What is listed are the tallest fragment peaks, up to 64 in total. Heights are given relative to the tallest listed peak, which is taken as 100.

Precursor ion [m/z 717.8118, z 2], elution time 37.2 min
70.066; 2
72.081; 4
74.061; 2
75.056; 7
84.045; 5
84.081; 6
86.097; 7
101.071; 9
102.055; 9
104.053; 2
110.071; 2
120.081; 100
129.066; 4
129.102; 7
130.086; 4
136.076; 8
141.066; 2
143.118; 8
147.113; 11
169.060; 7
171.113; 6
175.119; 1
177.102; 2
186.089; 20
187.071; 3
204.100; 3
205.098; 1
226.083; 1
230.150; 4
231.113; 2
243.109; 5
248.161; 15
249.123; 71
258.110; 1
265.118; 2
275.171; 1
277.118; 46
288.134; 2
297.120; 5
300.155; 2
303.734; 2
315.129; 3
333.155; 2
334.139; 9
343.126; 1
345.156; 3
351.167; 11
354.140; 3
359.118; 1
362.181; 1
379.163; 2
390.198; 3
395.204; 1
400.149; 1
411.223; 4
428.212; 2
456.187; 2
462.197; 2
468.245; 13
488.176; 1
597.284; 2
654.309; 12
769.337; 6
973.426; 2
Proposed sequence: FEGQGFN[Deamidated]GEGYTK [0.99]
Modified residues: deamidation on N7
Error: -0.6 ppm
Matched intensity: 81%
Backbone bonds with an ion: 10 of 12
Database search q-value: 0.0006
Protein match: Broad specificity phosphatase PhoE (PhoE) (FTRO_0012160, A0A3F3GWN5)
Residues: 117-129
Precursor neutral mass: 1433.609 Da
Order taken from the database: F1-E2, G5-F6
Ions assigned:
m/z 74.061: imm T
m/z 84.045: imm E-H2O
m/z 84.081: imm K-NH3
m/z 101.071: imm Q
m/z 102.055: imm E
m/z 120.081: imm F
m/z 129.102: y1-H2O
m/z 130.086: y1-NH3
m/z 136.076: imm Y
m/z 147.113: y1
m/z 169.060: int EG-H2O
m/z 177.102: int GF-CO
m/z 186.089: int GQ
m/z 187.071: int EG
m/z 205.098: int GF
m/z 230.150: y2-H2O
m/z 243.109: int GQG
m/z 248.161: y2
m/z 249.123: a2
m/z 265.118: int YT
m/z 277.118: b2
m/z 297.120: int EGQ-H2O
m/z 315.129: int EGQ
m/z 333.155: int QGF
m/z 334.139: b3
m/z 359.118: int N[Deamidated]GEG
m/z 411.223: y3
m/z 462.197: b4
m/z 468.245: y4
m/z 597.284: y5
m/z 654.309: y6
m/z 769.337: y7
m/z 973.426: y9

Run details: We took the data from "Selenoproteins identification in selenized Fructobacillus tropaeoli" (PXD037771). The biological source of the sample is Fructobacillus tropaeoli. Sample details: strain: CRL 2034; material: cell-free extract; medium: MRSf; time: 24 h growth; extract: size-exclusion chromatography selenium peak fraction, trypsin digest. Digestion: trypsin. The measurements used Q Exactive HF as the mass spectrometer and HCD for fragmentation.